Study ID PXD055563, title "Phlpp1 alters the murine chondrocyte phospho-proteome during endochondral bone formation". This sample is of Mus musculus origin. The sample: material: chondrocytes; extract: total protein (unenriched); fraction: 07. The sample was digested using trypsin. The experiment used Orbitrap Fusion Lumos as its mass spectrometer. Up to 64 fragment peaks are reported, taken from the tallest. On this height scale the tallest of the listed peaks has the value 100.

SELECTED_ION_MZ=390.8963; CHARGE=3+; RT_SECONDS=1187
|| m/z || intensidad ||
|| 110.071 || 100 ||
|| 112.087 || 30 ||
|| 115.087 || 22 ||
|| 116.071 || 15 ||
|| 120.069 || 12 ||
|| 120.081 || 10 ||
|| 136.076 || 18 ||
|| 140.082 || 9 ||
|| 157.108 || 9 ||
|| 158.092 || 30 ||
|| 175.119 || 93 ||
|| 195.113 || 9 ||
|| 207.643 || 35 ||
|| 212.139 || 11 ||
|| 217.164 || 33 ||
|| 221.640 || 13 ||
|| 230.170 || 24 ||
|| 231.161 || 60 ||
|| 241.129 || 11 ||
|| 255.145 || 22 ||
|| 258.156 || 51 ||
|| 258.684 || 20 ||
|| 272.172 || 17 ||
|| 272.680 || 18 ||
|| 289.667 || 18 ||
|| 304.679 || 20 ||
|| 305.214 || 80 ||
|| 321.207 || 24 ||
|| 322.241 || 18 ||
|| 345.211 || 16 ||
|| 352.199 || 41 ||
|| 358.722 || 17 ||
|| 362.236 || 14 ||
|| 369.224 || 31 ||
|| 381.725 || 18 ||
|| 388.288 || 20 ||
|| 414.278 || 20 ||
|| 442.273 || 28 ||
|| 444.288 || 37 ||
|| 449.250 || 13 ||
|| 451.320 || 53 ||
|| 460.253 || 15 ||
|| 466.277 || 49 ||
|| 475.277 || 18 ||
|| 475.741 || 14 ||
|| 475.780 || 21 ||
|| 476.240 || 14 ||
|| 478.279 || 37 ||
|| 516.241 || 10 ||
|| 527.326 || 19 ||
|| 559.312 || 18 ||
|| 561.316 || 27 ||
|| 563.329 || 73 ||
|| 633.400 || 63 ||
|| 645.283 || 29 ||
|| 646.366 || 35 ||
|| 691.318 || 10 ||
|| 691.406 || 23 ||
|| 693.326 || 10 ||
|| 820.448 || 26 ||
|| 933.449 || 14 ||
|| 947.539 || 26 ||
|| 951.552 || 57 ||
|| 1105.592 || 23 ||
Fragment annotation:
175.12	y1
272.17	y2
369.22	y3
466.28	y4
563.33	y5
231.16	b1 2+
304.68	b2 2+
157.11	y1-H2O
158.09	y1-NH3
255.15	y2-NH3
352.20	y3-NH3
449.25	y4-NH3
646.37	y6-CH4SO
112.09	imm(R-NH3)
305.21	tag ion
Rank 1: (+304.21)-RM(+15.99)PPPPR, probability 0.99
PTMs: a TMTpro tag on the N-terminus and oxidation on M2; Theoretical neutral mass: 1169.6664 Da; Precursor mass error: +0.6 ppm; Bond coverage: 6 of 6; Species: Mus musculus; Precursor neutral mass: 1169.667 Da; Order not fixed by the main ion series: none